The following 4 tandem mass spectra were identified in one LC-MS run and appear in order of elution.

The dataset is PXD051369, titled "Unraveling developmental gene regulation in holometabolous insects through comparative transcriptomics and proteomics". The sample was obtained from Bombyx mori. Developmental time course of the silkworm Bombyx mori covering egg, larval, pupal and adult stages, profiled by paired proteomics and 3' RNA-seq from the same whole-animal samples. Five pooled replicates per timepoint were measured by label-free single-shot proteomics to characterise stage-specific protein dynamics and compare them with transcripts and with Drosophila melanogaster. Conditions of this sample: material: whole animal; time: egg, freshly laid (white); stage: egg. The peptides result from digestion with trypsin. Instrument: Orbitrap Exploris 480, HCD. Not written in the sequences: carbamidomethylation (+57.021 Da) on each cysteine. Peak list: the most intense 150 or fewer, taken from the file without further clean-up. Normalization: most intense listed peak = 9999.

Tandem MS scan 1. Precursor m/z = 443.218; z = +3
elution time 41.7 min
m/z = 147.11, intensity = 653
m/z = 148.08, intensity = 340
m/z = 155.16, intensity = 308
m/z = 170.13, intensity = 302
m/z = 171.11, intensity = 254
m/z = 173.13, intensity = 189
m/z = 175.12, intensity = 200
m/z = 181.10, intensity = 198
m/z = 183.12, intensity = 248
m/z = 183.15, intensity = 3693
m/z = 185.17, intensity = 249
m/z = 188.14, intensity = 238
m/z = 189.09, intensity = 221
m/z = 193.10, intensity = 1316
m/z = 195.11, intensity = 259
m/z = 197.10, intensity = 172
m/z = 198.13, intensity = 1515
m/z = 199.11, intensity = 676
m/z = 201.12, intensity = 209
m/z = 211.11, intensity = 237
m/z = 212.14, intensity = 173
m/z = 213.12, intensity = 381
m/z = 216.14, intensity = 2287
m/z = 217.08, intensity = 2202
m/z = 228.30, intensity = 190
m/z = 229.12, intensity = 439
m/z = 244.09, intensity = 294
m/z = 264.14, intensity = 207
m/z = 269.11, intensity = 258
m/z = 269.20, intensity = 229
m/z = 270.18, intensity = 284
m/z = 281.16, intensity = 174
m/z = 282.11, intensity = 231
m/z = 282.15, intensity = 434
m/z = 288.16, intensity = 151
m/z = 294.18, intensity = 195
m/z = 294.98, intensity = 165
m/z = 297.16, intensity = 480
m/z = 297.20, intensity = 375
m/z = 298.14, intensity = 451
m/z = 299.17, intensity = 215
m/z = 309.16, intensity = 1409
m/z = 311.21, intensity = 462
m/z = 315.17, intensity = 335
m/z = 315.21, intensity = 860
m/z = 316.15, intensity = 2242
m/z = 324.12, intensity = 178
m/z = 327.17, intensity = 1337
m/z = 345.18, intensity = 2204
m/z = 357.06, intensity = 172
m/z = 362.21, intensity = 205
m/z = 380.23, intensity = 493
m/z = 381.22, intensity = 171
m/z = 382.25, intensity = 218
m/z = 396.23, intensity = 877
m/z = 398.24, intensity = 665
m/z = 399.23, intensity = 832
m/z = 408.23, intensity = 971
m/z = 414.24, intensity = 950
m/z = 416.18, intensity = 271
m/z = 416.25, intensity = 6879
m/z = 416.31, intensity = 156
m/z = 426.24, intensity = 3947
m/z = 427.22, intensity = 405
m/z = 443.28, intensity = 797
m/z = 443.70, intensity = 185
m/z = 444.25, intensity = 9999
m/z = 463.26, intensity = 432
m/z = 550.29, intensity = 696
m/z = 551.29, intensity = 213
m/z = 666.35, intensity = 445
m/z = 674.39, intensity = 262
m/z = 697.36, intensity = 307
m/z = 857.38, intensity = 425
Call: NDKICFSTNTK
Conf.: very likely
Next best: none close
Chemical formula: C55H90N16O20S | Backbone bonds with an ion: 6 of 10 | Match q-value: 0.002 | Residues the ladder does not order: N1-I4, N9-T10
Assigned peaks: 147.11 = y1 | 316.15 = b5^2 | 345.18 = y3-NH3 | 362.21 = y3 | 463.26 = y4 | 550.29 = y5 | 551.29 = y5 iso1 | 697.36 = y6 | 857.38 = y7

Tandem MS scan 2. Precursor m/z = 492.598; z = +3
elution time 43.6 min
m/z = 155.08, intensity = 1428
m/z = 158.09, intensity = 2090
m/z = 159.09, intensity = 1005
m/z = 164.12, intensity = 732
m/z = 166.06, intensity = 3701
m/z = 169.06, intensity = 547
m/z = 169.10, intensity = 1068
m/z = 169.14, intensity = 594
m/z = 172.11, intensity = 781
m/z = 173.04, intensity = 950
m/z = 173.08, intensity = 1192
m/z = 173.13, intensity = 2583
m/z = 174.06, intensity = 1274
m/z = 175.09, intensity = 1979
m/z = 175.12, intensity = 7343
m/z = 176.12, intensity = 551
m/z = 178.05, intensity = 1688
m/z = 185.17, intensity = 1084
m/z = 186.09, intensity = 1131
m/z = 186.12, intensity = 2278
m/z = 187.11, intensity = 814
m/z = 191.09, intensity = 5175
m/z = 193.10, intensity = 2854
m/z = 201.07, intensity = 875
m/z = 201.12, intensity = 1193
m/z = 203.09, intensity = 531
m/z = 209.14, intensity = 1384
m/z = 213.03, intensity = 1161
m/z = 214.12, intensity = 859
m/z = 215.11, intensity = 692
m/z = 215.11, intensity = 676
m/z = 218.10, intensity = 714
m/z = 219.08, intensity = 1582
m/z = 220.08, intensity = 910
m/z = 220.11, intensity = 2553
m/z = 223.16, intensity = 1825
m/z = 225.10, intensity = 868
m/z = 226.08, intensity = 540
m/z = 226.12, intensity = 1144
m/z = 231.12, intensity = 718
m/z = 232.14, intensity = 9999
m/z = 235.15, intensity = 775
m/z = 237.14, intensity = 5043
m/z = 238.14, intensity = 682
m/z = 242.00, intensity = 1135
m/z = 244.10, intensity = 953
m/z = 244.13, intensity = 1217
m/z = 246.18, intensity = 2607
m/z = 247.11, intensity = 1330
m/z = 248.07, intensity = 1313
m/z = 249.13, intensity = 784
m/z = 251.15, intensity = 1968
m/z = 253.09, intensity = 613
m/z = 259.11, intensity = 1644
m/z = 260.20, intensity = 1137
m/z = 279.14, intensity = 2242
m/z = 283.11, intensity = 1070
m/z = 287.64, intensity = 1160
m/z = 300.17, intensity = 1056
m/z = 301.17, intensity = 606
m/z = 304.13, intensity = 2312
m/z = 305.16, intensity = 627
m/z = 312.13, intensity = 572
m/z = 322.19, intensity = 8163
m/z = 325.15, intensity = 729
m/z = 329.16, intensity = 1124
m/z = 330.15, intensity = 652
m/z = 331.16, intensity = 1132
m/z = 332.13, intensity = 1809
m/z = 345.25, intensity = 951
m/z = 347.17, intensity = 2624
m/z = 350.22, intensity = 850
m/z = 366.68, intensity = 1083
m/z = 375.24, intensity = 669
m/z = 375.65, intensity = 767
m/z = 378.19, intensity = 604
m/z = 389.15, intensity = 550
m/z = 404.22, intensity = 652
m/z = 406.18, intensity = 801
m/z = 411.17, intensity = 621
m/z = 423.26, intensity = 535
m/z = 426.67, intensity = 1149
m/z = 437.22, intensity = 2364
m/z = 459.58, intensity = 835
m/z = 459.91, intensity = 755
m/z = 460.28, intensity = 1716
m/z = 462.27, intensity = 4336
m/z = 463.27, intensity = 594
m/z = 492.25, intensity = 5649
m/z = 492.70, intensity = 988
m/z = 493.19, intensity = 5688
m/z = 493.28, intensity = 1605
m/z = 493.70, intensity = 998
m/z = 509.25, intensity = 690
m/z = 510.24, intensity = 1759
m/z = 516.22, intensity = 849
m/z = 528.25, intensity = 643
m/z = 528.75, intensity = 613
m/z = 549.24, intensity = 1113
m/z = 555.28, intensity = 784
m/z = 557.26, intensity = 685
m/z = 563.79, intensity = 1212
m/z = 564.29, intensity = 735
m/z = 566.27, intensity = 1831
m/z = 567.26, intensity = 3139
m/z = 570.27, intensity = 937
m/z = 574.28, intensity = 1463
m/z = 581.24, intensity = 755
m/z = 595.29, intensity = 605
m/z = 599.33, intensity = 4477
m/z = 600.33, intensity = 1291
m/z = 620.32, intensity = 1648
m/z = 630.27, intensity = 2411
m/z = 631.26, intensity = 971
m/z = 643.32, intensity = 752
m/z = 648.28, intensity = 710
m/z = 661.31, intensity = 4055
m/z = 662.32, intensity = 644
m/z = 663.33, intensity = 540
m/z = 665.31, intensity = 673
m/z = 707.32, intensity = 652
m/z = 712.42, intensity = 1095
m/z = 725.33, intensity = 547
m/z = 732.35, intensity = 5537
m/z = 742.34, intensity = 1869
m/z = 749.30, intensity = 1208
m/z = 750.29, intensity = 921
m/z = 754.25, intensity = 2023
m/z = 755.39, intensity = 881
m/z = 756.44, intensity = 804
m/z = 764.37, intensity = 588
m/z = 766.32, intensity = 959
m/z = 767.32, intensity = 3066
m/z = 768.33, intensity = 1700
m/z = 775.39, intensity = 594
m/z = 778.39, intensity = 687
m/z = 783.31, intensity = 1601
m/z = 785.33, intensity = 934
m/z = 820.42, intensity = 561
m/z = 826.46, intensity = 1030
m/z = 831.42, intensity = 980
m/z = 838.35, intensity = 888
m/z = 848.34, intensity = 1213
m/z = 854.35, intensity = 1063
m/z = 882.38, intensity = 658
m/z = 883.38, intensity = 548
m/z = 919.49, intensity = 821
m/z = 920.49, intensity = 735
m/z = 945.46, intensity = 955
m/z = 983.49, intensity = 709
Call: VHLGNENLHSSIR
Conf.: near certain
Next best: none close
Chemical formula: C62H102N22O20 | Backbone bonds with an ion: 9 of 12 | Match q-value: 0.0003 | Residues the ladder does not order: G4-E6, S11-I12
Assigned peaks: 158.09 = y1-NH3 | 175.12 = y1 | 176.12 = y1 iso1 | 209.14 = a2 | 237.14 = b2 | 238.14 = b2 iso1 | 300.17 = y5^2 | 350.22 = b3 | 375.24 = y3 | 459.58 = y12^3 | 459.91 = y12^3 iso1 | 462.27 = y4 | 463.27 = y4 iso1 | 555.28 = y10-NH3^2 | 563.79 = y10^2 | 564.29 = y10^2 iso1 | 599.33 = y5 | 600.33 = y5 iso1 | 712.42 = y6 | 764.37 = b7 | 826.46 = y7

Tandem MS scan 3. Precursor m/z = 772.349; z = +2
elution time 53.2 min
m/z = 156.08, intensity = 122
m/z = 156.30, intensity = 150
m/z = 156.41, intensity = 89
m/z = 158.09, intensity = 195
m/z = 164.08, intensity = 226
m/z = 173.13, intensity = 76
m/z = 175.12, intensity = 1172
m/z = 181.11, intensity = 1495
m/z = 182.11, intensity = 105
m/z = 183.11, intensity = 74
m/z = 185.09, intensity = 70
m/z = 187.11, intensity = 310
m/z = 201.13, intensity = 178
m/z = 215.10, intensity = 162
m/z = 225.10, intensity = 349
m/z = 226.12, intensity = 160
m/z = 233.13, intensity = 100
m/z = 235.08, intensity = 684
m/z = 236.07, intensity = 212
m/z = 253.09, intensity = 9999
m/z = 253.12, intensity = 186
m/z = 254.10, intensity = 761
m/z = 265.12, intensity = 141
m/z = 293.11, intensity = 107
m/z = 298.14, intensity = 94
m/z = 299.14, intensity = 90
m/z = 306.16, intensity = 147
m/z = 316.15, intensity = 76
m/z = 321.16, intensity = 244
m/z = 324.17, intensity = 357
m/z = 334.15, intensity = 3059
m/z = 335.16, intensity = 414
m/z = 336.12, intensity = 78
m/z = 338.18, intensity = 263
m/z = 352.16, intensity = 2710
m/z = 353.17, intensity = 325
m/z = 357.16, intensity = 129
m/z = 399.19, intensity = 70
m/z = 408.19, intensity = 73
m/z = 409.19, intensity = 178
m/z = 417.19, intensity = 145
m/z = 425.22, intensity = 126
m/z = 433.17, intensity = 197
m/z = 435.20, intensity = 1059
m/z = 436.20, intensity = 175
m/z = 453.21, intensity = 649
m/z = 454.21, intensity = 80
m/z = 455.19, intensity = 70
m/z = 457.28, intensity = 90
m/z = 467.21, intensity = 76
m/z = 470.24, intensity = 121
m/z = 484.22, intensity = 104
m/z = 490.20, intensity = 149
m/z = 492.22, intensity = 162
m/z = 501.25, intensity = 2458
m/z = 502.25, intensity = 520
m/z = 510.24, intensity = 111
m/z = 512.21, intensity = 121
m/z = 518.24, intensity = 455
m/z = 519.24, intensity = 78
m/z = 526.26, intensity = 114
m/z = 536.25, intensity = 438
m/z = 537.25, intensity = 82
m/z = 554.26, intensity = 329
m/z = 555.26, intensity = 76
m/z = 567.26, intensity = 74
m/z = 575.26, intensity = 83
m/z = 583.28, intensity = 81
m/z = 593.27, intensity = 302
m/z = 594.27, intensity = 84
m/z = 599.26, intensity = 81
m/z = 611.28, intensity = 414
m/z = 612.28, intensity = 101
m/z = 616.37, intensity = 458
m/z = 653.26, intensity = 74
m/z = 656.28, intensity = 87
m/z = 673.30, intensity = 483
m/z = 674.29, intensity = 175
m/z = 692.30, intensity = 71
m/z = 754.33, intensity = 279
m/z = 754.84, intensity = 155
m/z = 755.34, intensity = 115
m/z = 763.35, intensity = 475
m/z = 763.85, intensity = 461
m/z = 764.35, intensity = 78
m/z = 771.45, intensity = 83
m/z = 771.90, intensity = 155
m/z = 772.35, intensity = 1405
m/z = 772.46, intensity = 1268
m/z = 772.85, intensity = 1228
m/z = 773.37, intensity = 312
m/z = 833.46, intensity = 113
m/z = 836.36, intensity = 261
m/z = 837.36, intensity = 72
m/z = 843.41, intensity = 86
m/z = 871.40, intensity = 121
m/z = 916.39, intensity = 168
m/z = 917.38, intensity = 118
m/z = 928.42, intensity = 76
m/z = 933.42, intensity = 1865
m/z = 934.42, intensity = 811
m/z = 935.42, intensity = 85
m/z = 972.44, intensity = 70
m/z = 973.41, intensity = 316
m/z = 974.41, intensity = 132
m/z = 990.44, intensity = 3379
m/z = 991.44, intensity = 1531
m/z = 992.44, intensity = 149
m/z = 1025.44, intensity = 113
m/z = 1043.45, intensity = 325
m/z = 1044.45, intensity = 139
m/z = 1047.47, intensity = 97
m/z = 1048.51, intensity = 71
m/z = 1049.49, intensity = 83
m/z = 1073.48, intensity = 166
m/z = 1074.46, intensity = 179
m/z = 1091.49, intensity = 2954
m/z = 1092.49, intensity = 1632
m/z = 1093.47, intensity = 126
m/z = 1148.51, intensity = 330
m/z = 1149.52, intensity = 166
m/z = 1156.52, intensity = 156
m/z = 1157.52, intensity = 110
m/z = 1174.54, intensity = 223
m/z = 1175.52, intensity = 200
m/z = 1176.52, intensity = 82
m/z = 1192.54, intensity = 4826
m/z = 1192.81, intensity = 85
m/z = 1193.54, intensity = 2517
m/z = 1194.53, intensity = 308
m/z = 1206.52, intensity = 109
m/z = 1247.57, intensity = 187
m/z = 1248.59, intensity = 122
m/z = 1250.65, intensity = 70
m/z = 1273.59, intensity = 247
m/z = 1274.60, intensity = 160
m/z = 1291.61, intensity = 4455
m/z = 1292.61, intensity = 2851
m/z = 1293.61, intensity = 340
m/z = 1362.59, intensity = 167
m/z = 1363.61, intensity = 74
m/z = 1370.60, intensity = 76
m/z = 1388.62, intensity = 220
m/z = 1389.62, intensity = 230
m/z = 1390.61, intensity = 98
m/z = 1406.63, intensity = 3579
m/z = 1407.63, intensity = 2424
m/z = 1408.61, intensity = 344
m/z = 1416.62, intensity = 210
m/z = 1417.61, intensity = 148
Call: HDVTTGPYGDYYR
Conf.: near certain
Next best: none close
Chemical formula: C69H94N18O23 | Backbone bonds with an ion: 12 of 12 | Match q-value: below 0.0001 | Residues the ladder does not order: none
Assigned peaks: 158.09 = y1-NH3 | 173.13 = int. VT-CO | 175.12 = y1 | 183.11 = int. VT-H2O | 187.11 = int. DV-CO | 201.13 = int. VT | 215.10 = int. DV | 225.10 = a2 | 235.08 = b2-H2O | 253.09 = b2 | 254.10 = b2 iso1 | 298.14 = int. DVT-H2O | 316.15 = int. DVT | 321.16 = y2-NH3 | 324.17 = a3 | 334.15 = b3-H2O | 335.16 = b3-H2O iso1 | 336.12 = int. YGD | 338.18 = y2 | 352.16 = b3 | 353.17 = b3 iso1 | 425.22 = a4 | 433.17 = int. PYGD | 435.20 = b4-H2O | 436.20 = b4-H2O iso1 | 453.21 = b4 | 467.21 = y7^2 | 484.22 = y3-NH3 | 501.25 = y3 | 502.25 = y3 iso1 | 526.26 = a5 | 536.25 = b5-H2O | 554.26 = b5 | 555.26 = b5 iso1 | 583.28 = a6 | 593.27 = b6-H2O | 594.27 = b6-H2O iso1 | 599.26 = y4-NH3 | 611.28 = b6 | 612.28 = b6 iso1 | 656.28 = y5-NH3 | 673.30 = y5 | 763.35 = prec-H2O^2 | 763.85 = prec-H2O^2 iso1 | 764.35 = prec-H2O^2 iso2 | 772.35 = prec^2 | 772.85 = prec^2 iso1 | 836.36 = y6 | 837.36 = y6 iso1 | 843.41 = a8 | 871.40 = b8 | 916.39 = y7-NH3 | 928.42 = b9 | 933.42 = y7 | 934.42 = y7 iso1 | 935.42 = y7 iso2 | 972.44 = y8-H2O | 973.41 = y8-NH3 | 974.41 = y8-NH3 iso1 | 990.44 = y8 | 991.44 = y8 iso1 | 992.44 = y8 iso2 | 1025.44 = b10-H2O | 1043.45 = b10 | 1044.45 = b10 iso1 | 1073.48 = y9-H2O | 1074.46 = y9-NH3 | 1091.49 = y9 | 1092.49 = y9 iso1 | 1192.54 = y10 | 1193.54 = y10 iso1 | 1194.53 = y10 iso2 | 1206.52 = b11 | 1273.59 = y11-H2O | 1274.60 = y11-H2O iso1 | 1291.61 = y11 | 1292.61 = y11 iso1 | 1293.61 = y11 iso2 | 1388.62 = y12-H2O | 1389.62 = y12-NH3 | 1390.61 = y12-NH3 iso1 | 1406.63 = y12 | 1407.63 = y12 iso1

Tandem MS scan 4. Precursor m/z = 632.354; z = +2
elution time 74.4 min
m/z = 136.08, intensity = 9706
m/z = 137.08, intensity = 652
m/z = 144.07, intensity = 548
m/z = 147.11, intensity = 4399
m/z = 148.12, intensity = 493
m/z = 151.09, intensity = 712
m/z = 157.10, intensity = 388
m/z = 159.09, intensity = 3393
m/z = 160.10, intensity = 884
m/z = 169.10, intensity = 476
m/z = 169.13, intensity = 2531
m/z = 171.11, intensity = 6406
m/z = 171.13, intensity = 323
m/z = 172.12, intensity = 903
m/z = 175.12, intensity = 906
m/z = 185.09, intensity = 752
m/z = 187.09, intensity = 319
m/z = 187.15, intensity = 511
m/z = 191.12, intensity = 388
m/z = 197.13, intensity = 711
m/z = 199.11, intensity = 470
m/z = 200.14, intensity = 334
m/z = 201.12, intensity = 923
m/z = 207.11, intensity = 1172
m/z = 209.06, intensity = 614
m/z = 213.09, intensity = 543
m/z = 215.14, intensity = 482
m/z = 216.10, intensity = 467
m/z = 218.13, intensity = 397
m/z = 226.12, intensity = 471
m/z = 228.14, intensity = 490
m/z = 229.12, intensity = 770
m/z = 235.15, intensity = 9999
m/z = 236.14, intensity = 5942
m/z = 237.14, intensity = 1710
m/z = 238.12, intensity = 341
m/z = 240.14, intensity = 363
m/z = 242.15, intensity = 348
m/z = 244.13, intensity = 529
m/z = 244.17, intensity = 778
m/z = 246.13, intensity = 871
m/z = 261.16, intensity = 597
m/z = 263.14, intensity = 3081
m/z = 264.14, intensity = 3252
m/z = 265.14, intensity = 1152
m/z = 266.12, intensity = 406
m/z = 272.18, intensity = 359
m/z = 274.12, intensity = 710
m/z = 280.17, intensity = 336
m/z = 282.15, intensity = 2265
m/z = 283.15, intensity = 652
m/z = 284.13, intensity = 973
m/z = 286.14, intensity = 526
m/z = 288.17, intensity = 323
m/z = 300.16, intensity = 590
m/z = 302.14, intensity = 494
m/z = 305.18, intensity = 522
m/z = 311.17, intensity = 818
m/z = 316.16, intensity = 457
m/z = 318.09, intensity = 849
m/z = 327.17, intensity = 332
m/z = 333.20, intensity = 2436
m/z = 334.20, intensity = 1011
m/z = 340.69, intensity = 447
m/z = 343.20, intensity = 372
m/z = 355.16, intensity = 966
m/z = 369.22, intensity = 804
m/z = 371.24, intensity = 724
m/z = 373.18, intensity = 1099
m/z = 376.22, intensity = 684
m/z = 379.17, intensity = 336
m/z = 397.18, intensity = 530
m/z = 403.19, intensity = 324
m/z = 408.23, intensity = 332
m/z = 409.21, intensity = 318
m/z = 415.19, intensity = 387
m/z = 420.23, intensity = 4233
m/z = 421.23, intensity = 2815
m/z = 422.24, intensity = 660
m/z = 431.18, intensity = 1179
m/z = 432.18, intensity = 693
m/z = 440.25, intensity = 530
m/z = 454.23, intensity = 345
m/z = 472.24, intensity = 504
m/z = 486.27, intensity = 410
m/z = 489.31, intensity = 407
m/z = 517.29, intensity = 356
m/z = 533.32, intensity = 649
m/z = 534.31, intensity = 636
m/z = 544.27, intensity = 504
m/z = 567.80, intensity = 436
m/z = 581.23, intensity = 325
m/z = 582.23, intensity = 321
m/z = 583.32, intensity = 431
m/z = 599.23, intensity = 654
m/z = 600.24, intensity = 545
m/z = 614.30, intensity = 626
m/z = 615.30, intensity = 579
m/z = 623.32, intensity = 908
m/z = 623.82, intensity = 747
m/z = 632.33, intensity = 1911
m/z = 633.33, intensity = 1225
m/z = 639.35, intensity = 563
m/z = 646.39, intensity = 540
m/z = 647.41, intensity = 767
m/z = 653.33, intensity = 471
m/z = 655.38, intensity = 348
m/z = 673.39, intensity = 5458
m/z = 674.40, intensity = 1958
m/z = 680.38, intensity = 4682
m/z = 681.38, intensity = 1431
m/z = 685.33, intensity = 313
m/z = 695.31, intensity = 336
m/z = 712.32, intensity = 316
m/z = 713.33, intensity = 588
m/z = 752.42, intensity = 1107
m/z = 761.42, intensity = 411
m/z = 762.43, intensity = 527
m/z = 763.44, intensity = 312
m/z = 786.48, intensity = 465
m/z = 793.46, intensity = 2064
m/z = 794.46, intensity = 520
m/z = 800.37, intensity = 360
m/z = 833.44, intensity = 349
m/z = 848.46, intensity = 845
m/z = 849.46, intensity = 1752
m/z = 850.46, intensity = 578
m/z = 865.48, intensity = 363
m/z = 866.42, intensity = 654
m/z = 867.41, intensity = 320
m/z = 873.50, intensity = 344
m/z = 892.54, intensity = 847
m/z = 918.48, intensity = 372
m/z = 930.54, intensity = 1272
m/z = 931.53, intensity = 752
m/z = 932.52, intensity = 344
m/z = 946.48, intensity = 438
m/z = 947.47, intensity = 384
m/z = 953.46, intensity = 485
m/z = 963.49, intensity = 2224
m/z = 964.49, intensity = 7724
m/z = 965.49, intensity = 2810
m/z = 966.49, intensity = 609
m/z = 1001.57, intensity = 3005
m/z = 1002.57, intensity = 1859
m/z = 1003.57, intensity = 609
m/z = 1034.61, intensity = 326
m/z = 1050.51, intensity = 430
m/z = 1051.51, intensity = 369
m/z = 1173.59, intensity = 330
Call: YVAGSIPSLAASK
Conf.: near certain
Next best: none close
Chemical formula: C57H94N14O18 | Backbone bonds with an ion: 8 of 12 | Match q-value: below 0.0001 | Residues the ladder does not order: Y1-V2, A3-G4, P7-S8, A11-S12
Assigned peaks: 136.08 = imm Y | 137.08 = imm Y iso1 | 147.11 = y1 | 148.12 = y1 iso1 | 216.10 = int. AGS | 228.14 = int. VAG | 235.15 = a2 | 263.14 = b2 | 305.18 = y3 | 343.20 = int. SLAA | 369.22 = int. PSLA | 376.22 = y4 | 440.25 = int. PSLAA | 489.31 = y5 | 655.38 = y7-H2O | 673.39 = y7 | 674.40 = y7 iso1 | 786.48 = y8 | 873.50 = y9 | 1001.57 = y11 | 1002.57 = y11 iso1
Probable second peptide in the scan: ETAAVIPPDVPR [z=2] - 175.12 = y1 | 272.18 = y2 | 302.14 = b3 | 371.24 = y3 | 373.18 = b4 | 472.24 = b5 | 486.27 = y4 | 583.32 = y5 | 680.38 = y6 | 793.46 = y7 | 1034.61 = y10